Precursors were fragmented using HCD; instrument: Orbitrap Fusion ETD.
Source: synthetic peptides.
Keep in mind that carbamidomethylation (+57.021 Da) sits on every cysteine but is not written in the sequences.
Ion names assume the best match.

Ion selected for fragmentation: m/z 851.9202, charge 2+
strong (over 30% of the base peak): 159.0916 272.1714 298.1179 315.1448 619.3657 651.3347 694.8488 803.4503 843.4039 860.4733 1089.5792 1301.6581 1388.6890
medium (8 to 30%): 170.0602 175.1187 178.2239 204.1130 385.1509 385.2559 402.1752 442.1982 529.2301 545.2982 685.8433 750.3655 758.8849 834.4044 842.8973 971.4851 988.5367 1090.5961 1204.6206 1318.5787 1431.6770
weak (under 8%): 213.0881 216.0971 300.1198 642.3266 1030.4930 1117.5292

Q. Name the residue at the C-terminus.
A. Residue: arginine (R).

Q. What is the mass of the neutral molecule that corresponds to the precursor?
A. The expression (m/z − 1.00728) × 2 evaluates to 1701.826 Da.

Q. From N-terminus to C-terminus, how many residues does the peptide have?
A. It has 15 residues.

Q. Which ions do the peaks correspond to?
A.
m/z 159.0916: immonium W
m/z 175.1187: y1
m/z 213.0881: int. PD
m/z 216.0971: int. QS
m/z 272.1714: y2
m/z 298.1179: b2-NH3
m/z 300.1198: int. SPD
m/z 315.1448: b2
m/z 385.1509: b3-NH3
m/z 385.2559: y3
m/z 402.1752: b3
m/z 442.1982: int. PDTQ
m/z 545.2982: y10^2
m/z 619.3657: y5
m/z 642.3266: y12-H2O^2
m/z 651.3347: y12^2
m/z 685.8433: y13-H2O^2
m/z 694.8488: y13^2
m/z 750.3655: y14-NH3^2
m/z 758.8849: y14^2
m/z 803.4503: y7
m/z 843.4039: precursor-NH3^2
m/z 860.4733: y8
m/z 988.5367: y9
m/z 1089.5792: y10
m/z 1090.5961: y10 iso1
m/z 1301.6581: y12
m/z 1318.5787: b12
m/z 1388.6890: y13

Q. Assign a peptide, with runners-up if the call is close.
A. WQSPDTQGPSPHLPR
Assignment confidence: 0.99